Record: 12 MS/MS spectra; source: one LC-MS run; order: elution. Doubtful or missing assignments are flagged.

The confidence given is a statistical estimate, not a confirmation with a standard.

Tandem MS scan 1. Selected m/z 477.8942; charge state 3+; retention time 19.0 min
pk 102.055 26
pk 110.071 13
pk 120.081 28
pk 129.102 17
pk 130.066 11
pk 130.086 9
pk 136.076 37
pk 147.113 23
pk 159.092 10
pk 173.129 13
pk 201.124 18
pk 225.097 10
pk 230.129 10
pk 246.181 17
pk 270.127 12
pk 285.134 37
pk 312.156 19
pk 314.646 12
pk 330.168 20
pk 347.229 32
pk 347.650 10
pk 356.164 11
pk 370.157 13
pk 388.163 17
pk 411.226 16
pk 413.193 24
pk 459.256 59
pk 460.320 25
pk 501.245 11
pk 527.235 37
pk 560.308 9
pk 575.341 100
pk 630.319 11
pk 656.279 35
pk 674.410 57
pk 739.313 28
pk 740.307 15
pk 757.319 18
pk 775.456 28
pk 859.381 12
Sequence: YSHLWDGNPNTK - 99%
Precursor error: +2.0 ppm | Backbone bonds with an ion: 6 of 11 | Protein match: Aconitate hydratase A (Celly_0466, F0R9H9)
Peaks accounted for:
ion	m/z
immonium H	110.071
y1-H2O	129.102
y1-NH3	130.086
immonium Y	136.076
y1	147.113
immonium W	159.092
y4²⁺	230.129
b3-H2O	370.157
b3	388.163
y4	459.256
b4	501.245
y6	630.319
b7	859.381

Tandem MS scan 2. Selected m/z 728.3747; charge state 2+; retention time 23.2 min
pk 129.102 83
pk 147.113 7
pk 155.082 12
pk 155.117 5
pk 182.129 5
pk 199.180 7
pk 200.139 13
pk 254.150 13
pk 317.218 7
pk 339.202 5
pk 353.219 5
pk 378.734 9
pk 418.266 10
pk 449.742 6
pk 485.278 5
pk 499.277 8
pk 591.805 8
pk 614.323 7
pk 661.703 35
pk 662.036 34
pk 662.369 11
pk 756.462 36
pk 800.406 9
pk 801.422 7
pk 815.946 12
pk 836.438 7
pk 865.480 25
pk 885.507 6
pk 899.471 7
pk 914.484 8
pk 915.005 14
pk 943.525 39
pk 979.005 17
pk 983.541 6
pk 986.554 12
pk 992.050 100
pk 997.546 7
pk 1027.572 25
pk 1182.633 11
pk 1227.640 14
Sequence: TATPWVSNPNNVR - 70% / another sequence or form - 30%
Peaks accounted for:
ion	m/z
b2-H2O	155.082
y10²⁺	591.805
y7	800.406
y8	899.471

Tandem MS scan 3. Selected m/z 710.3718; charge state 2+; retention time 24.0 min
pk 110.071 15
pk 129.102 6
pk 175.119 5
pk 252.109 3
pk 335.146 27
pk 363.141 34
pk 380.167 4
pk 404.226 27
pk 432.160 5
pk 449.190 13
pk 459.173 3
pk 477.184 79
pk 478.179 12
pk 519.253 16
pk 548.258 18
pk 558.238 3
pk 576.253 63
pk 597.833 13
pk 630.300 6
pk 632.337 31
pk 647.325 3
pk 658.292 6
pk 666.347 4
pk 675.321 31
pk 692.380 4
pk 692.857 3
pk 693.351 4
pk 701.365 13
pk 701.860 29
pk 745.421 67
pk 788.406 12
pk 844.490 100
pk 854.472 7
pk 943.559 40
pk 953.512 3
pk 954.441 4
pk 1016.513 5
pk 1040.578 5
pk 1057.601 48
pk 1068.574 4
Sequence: AN[Ammonia-loss]GHNVVIIDTAGR - 70% / another sequence or form - 30%
Peaks accounted for:
ion	m/z
immonium H	110.071
y1	175.119
internal HN	252.109
a4	335.146
b4	363.141
y4	404.226
a5	449.190
b5-H2O	459.173
b5	477.184
y5	519.253
a6	548.258
b6-H2O	558.238
b6	576.253
y11²⁺	597.833
y6	632.337
a7	647.325
b7-NH3	658.292
b7	675.321
parent-H2O²⁺	701.365
parent-NH3²⁺	701.860
y7	745.421
b8	788.406
y8	844.490
y9	943.559
b10	1016.513
y10-NH3	1040.578
y10	1057.601

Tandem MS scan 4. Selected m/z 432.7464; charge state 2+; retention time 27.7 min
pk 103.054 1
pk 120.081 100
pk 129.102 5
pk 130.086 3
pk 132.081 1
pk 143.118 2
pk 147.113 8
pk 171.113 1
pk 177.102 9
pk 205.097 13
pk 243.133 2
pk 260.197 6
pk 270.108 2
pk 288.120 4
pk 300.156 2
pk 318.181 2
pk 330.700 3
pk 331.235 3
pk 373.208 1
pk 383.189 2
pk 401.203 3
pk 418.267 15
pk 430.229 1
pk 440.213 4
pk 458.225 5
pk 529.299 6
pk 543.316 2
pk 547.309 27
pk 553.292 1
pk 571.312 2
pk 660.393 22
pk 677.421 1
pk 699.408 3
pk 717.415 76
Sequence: FGIESALK - 99%
Precursor error: +3.4 ppm | Backbone bonds with an ion: 7 of 7 | Protein match: aldehyde dehydrogenase (NAD(+)) (Celly_1128, F0RFK8)
Peaks accounted for:
ion	m/z
immonium F	120.081
y1-H2O	129.102
y1-NH3	130.086
internal GI-CO	143.118
y1	147.113
internal GI	171.113
a2	177.102
b2	205.097
internal IE	243.133
y2	260.197
internal ESA-H2O	270.108
internal ESA	288.120
internal GIE	300.156
b3	318.181
y6²⁺	330.700
y3	331.235
internal IESA	401.203
y4	418.267
y5-H2O	529.299
y5	547.309
y6	660.393
y7-H2O	699.408
y7	717.415

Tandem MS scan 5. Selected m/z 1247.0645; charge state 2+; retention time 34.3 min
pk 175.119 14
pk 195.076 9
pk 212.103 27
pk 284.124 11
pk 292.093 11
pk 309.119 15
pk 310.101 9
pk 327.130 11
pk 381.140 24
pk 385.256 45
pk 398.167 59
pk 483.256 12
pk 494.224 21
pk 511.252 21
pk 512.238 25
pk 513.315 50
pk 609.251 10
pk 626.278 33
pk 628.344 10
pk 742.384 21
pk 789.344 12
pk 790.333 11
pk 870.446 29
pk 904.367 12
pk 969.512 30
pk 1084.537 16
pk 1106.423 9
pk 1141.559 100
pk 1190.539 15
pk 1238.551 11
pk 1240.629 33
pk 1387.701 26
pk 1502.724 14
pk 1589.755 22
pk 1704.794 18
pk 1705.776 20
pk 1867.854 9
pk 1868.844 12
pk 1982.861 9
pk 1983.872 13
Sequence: NPDALDYDSDFVGDVQNDGAPIR - 99%
Precursor error: +2.1 ppm | Backbone bonds with an ion: 19 of 22 | Protein match: TonB-dependent receptor plug (Celly_2491, F0RI27)
Peaks accounted for:
ion	m/z
y1	175.119
b2-NH3	195.076
b2	212.103
internal PDA	284.124
b3-H2O	309.119
b3-NH3	310.101
b3	327.130
b4-NH3	381.140
y3	385.256
b4	398.167
a5	483.256
b5-NH3	494.224
b5	511.252
internal PDALD	512.238
y5	513.315
b6-NH3	609.251
b6	626.278
y6	628.344
y7	742.384
b7	789.344
y8	870.446
b8	904.367
y9	969.512
y10	1084.537
b10	1106.423
y11	1141.559
parent-NH3²⁺	1238.551
y12	1240.629
y13	1387.701
y14	1502.724
y15	1589.755
y16	1704.794
y17	1867.854
y17 iso1	1868.844
y18	1982.861
y18 iso1	1983.872

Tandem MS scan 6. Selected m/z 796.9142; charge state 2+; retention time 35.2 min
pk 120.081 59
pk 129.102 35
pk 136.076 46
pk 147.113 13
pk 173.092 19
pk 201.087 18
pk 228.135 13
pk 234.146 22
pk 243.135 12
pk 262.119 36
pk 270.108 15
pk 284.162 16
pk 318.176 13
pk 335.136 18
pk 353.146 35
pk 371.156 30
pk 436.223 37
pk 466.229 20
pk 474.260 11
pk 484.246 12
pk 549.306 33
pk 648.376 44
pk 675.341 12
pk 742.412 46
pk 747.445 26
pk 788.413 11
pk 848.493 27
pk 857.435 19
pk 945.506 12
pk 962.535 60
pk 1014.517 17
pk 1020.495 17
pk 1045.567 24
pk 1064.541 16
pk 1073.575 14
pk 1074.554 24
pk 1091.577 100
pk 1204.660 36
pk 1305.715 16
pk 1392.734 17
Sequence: EASTLENTVVLCVSK - 90%
Protein match: Thiol peroxidase (tpx, F0RDA7)
Peaks accounted for:
ion	m/z
y1-H2O	129.102
y1	147.113
a2	173.092
b2	201.087
y2	234.146
internal LE	243.135
b3-H2O	270.108
b4-H2O	371.156
y4	436.223
b5-H2O	484.246
y5	549.306
y6	648.376
y7	747.445
y8	848.493
y9-NH3	945.506
y9	962.535
y10-H2O	1073.575
y10-NH3	1074.554
y10	1091.577
y11	1204.660
y12	1305.715
y13	1392.734

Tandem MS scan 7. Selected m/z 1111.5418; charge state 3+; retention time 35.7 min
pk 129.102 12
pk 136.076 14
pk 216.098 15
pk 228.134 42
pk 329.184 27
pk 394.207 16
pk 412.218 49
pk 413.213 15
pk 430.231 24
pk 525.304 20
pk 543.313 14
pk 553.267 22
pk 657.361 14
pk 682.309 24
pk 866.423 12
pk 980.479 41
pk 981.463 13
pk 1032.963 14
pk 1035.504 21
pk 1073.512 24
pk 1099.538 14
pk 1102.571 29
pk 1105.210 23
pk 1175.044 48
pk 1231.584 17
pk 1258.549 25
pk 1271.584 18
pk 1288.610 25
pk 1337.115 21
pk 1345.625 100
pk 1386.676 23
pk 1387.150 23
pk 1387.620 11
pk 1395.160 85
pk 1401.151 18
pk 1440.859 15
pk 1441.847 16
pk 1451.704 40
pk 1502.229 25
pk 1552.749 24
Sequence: INTTLVNNIANVYRDKEDYDNAIENYEK with an M+1 precursor - 99%
Backbone bonds with an ion: 15 of 27 | Protein match: histidine kinase (Celly_2659, F0R9Y1)
Peaks accounted for:
ion	m/z
y1-H2O	129.102
immonium Y	136.076
internal NT	216.098
b2	228.134
b3	329.184
b4-H2O	412.218
b4	430.231
b5-H2O	525.304
b5	543.313
y4	553.267
y5	682.309
y7	866.423
y8	980.479
y16²⁺	1032.963
y26³⁺	1035.504
y27³⁺	1073.512
parent-H2O³⁺	1105.210
y19²⁺	1175.044
y20²⁺	1231.584
y10	1258.549
y21²⁺	1288.610
y22-NH3²⁺	1337.115
y22²⁺	1345.625
y23²⁺	1395.160
y24²⁺	1451.704
y25²⁺	1502.229
y26²⁺	1552.749

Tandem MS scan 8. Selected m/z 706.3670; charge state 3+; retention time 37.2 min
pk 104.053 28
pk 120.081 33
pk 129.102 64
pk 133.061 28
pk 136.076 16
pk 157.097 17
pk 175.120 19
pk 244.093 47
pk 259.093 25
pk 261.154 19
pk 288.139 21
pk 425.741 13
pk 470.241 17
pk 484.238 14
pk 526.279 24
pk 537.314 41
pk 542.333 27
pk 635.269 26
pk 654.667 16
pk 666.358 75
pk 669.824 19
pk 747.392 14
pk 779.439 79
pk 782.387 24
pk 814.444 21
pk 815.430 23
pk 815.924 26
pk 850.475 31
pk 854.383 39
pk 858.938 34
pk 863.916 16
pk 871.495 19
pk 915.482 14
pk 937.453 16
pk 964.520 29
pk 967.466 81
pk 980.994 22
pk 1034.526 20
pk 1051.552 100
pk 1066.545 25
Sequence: GVMLSHNN[Deamidated]LVSNALESFKR - 55% / GVMLSHN[Deamidated]NLVSNALESFKR - 40%
The peaks do not settle the modification site.
Protein match: Long-chain-fatty-acid--CoA ligase (Celly_2547, F0RIM0)
Peaks accounted for, taking the likeliest candidate:
ion	m/z
immonium M	104.053
immonium F	120.081
a2	129.102
b2	157.097
y1	175.120
b3	288.139
y7²⁺	425.741
b5-H2O	470.241
b9²⁺	484.238
y9²⁺	526.279
y4	537.314
y5	666.358
b13²⁺	669.824
y6	779.439
b15-NH3²⁺	782.387
y14²⁺	815.430
y14²⁺ iso1	815.924
y7	850.475
b8	854.383
y15²⁺	858.938
y16²⁺	915.482
y8	964.520
b9	967.466
y17²⁺	980.994
y9-NH3	1034.526
y9	1051.552
b10	1066.545

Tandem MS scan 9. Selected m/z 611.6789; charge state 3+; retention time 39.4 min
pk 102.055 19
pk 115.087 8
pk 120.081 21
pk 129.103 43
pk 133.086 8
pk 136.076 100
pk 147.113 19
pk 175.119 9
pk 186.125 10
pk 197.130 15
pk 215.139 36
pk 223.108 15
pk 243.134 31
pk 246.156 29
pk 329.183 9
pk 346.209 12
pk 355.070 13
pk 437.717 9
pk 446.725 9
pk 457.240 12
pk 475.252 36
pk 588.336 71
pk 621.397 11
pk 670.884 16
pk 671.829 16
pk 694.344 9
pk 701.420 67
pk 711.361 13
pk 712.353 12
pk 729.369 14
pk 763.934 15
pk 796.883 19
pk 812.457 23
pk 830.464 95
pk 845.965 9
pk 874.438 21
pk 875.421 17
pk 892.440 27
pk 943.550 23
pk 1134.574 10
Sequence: LELHLFDDTKFITLK - 70% / another sequence or form - 30%
Peaks accounted for:
ion	m/z
immonium E	102.055
immonium F	120.081
y1-H2O	129.103
y1	147.113
a2	215.139
b2	243.134
y5	621.397
y11²⁺	670.884
b11-NH3²⁺	671.829

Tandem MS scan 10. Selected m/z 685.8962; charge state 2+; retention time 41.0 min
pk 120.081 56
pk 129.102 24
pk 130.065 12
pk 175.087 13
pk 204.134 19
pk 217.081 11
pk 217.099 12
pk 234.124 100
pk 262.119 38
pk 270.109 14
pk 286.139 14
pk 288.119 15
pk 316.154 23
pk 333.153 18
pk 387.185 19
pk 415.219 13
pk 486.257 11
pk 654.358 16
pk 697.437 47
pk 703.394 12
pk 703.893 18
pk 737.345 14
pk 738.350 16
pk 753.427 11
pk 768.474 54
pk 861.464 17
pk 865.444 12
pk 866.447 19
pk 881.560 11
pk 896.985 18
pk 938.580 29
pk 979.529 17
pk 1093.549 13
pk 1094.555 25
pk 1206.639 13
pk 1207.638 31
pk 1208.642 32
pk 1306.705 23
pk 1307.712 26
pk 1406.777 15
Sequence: GLDFGIAPIGLAAR - 90%
Precursor error: +4.4 ppm | Backbone bonds with an ion: 5 of 13 | Protein match: Aminomethyltransferase (gcvT, F0RH85)
Peaks accounted for:
ion	m/z
immonium F	120.081
b3	286.139
y7	697.437
y8	768.474
y9	881.560
y10	938.580

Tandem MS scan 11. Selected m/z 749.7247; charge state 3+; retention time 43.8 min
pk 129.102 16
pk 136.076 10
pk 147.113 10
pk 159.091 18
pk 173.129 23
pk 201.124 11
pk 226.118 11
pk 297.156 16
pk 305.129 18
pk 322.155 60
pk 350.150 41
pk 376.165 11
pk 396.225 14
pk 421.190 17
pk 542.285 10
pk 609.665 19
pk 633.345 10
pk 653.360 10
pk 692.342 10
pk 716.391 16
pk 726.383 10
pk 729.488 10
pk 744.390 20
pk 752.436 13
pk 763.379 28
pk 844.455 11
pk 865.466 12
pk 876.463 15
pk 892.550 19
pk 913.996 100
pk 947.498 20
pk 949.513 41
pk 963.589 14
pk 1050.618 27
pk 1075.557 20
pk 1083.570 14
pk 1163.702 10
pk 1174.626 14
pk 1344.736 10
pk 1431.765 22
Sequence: WYAPGAAVSGLVQAIAC[+71.0371]DQKK - 90%
Protein match: Malate dehydrogenase (mdh, F0RGC3)
Peaks accounted for:
ion	m/z
y1-H2O	129.102
immonium Y	136.076
y1	147.113
immonium W	159.091
internal APG	226.118
internal APGA	297.156
a2	322.155
b2	350.150
internal PGAAV	396.225
b3	421.190
y18³⁺	609.665
y19³⁺	633.345
y5	692.342
y13²⁺	716.391
y6	763.379
y17²⁺	865.466
y7	876.463
y18²⁺	913.996
y8	947.498
y19²⁺	949.513
y9	1075.557
y10	1174.626
y12	1344.736
y13	1431.765

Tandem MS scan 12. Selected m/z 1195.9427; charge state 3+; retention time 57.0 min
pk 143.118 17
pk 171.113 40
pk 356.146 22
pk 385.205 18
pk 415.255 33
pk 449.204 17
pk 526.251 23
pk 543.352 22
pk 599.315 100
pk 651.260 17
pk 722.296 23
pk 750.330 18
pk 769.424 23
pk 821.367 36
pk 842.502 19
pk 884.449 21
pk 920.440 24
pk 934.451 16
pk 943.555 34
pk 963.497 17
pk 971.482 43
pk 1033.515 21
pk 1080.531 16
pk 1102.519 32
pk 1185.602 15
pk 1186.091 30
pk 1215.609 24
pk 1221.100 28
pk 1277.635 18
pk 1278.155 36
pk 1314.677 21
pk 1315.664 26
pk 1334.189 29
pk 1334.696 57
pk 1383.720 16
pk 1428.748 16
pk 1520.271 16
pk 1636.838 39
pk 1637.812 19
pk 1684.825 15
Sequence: ASGGTNTLEGLLEALSTADVQEIVLMSDGLPNSGPK with an M+1 precursor - 55% / another sequence or form - 45%
Peaks accounted for:
ion	m/z
y6	599.315
y8	769.424
y9	884.449
y10	971.482
y11	1102.519
y12	1215.609
b14	1314.677

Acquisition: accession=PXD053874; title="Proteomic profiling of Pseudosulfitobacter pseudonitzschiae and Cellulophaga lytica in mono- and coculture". Species listed for the study: Cellulophaga lytica and Pseudosulfitobacter pseudonitzschiae. Sample conditions: material: cells from agar colonies; medium: RMAR agar (1.2% agar). Proteolysis: trypsin. Instrument: Orbitrap Exploris 480 (fragmentation by HCD).